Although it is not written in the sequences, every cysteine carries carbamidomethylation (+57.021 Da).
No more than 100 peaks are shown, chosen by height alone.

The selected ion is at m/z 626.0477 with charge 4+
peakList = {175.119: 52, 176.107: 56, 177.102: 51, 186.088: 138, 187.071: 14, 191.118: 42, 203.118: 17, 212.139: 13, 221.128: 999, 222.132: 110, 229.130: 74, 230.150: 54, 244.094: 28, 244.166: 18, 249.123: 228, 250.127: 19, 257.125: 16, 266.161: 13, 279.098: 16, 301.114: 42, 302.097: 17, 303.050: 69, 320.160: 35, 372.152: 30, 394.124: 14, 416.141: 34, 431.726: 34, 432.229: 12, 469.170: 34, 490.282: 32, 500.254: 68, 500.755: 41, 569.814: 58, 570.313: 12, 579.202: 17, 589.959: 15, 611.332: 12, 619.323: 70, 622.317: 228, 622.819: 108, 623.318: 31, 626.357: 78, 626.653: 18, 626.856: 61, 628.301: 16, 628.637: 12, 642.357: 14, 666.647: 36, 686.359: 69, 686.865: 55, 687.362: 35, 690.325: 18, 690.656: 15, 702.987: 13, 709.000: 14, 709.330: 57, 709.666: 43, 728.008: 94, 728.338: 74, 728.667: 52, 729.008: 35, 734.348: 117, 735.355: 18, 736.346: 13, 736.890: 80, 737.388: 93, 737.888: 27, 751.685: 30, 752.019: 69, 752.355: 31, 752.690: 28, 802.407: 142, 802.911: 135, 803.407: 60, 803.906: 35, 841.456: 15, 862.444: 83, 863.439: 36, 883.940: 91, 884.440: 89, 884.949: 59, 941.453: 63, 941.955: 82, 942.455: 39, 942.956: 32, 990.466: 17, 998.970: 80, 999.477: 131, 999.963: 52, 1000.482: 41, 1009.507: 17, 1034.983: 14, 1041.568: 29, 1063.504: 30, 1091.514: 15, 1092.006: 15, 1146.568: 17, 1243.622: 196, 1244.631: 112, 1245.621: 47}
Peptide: TFAGGADDYMTKPFHKDEMIAR
Confidence: near certain
Modified residues: none
Precursor error: +4.1 ppm
Taxon: Caulobacter vibrioides
Order taken from the database: T1-F2, G5-A6, M19-A21
Matched peaks: y(1) = 175.12, internal AGG = 186.09, internal AD = 187.07, internal TK-H2O = 212.14, a(2) = 221.13, a(2) M+1 = 222.13, y(2)-NH3 = 229.13, internal TK = 230.15, internal GAD = 244.09, b(2) = 249.12, b(2) M+1 = 250.13, internal AGGA = 257.13, internal HK = 266.16, internal DY = 279.10, internal GGAD = 301.11, internal ADD = 302.10, b(3) = 320.16, internal DDY = 394.12, y(7)++ = 431.73, y(7)++ M+1 = 432.23, y(4) = 490.28, y(8)++ = 500.25, y(8)++ M+1 = 500.76, y(5) = 619.32, y(10)++ = 622.32, y(10)++ M+1 = 622.82, y(10)++ M+2 = 623.32, y(11)++ = 686.36, y(11)++ M+1 = 686.87, y(11)++ M+2 = 687.36, y(18)+++ = 709.00, y(19)+++ = 728.01, y(19)+++ M+1 = 728.34, y(19)+++ M+2 = 728.67, y(19)+++ M+3 = 729.01, y(6) = 734.35, y(6) M+1 = 735.36, y(12)++ = 736.89, y(12)++ M+1 = 737.39, y(12)++ M+2 = 737.89, y(20)+++ = 751.69, y(20)+++ M+1 = 752.02, y(20)+++ M+2 = 752.36, y(20)+++ M+3 = 752.69, y(13)++ = 802.41, y(13)++ M+1 = 802.91, y(13)++ M+2 = 803.41, y(13)++ M+3 = 803.91, y(7) = 862.44, y(14)++ = 883.94, y(14)++ M+1 = 884.44, y(14)++ M+2 = 884.95, y(15)++ = 941.45, y(15)++ M+1 = 941.96, y(15)++ M+2 = 942.46, y(15)++ M+3 = 942.96, y(16)++ = 998.97, y(16)++ M+1 = 999.48, y(19)++ = 1091.51, y(19)++ M+1 = 1092.01, y(9) = 1146.57, y(10) = 1243.62, y(10) M+1 = 1244.63

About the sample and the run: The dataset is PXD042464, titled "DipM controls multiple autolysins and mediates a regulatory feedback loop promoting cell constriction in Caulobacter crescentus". Sample organism: Caulobacter vibrioides. Recorded for this sample: strain: NA1000 derivative; material: cells; extract: anti-FLAG co-immunoprecipitation after formaldehyde crosslinking. Digestion protease: trypsin. Mass spectrometer Q Exactive Plus, fragmentation HCD.